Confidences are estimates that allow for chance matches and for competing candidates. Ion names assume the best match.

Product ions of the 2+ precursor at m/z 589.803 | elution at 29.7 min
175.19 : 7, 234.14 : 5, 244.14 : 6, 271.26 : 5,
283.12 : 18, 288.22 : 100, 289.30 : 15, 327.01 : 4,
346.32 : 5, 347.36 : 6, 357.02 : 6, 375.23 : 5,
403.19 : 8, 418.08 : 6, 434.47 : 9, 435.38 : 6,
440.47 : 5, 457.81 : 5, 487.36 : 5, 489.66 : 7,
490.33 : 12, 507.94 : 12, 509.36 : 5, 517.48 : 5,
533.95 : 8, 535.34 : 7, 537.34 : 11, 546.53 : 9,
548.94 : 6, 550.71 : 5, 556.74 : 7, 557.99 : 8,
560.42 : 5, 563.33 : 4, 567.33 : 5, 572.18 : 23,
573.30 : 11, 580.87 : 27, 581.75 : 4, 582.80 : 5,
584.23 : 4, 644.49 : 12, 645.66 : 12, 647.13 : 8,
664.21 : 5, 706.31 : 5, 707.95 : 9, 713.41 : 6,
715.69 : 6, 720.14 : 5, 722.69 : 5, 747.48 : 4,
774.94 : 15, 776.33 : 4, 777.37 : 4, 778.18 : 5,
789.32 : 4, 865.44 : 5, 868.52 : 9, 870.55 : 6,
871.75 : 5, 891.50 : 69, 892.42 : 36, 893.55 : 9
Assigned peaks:
m/z 175.19: y1
m/z 288.22: y2
m/z 403.19: y3
m/z 644.49: y6
m/z 868.52: y8
m/z 535.34: b4
m/z 776.33: b7
m/z 891.50: b8
m/z 271.26: y2-NH3
m/z 283.12: a2
m/z 580.87: parent-H2O(2+)
m/z 892.42: b8 iso1
Peptide: FYSHGAIDLR
Confidence: fairly high
Modified residues: none | Chemical formula: C54H79N15O15 | Theoretical neutral mass: 1177.5880 Da | Bonds covered: 5 of 9 | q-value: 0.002 | Source protein: Penicillin-binding protein (Transglycosylase/transpeptidase) (H641_04971, U1FBF6) | Precursor neutral mass: 1177.591 Da | Residues whose order the peaks leave open: F1-Y2, S3-H4, G5-I7

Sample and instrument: The sample comes from Cutibacterium granulosum DSM 20700. The proteins underwent trypsin digestion. Note that the data were acquired on Orbitrap Fusion Lumos with CID fragmentation. Low-resolution MS/MS; allow 0.5 m/z on fragment masses.